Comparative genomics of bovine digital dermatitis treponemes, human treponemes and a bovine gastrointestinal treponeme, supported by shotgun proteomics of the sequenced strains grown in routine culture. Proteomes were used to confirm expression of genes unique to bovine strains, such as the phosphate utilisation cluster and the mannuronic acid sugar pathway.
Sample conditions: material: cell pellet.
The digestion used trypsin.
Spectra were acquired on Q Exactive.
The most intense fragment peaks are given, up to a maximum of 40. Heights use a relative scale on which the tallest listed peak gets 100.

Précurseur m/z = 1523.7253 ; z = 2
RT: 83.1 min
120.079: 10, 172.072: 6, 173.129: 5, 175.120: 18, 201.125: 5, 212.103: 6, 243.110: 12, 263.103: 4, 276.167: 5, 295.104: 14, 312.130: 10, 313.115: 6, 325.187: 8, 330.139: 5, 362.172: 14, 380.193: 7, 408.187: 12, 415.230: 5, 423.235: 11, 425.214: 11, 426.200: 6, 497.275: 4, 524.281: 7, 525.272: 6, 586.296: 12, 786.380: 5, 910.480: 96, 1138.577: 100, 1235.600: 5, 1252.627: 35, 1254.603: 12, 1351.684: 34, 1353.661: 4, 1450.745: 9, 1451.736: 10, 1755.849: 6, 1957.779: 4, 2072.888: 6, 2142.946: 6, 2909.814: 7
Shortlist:
1. GNASLVDFVADSDSSMVVNPMPNLYFTR (90%)
Mods: none; Formula: C133H204N34O44S2; Precursor mass error: +4.9 ppm; Cleavages seen: 13 of 27; Precursor neutral mass: 3045.436 Da
Peak assignments: F immonium (120.079) | b2 (172.072) | SL-28 internal (173.129) | y1 (175.120) | SL internal (201.125) | NP internal (212.103) | b3 (243.110) | DF internal (263.103) | y2 (276.167) | b4-18 (312.130) | b4-17 (313.115) | PNL internal (325.187) | b4 (330.139) | VDF internal (362.172) | y3 (423.235) | b5-18 (425.214) | b5-17 (426.200) | b6-18 (524.281) | b6-17 (525.272) | y4 (586.296) | b8-18 (786.380) | y7 (910.480) | y9 (1138.577) | y10-17 (1235.600) | y10 (1252.627) | y11 (1351.684) | y12 (1450.745) | y12 iso1 (1451.736) | y15 (1755.849)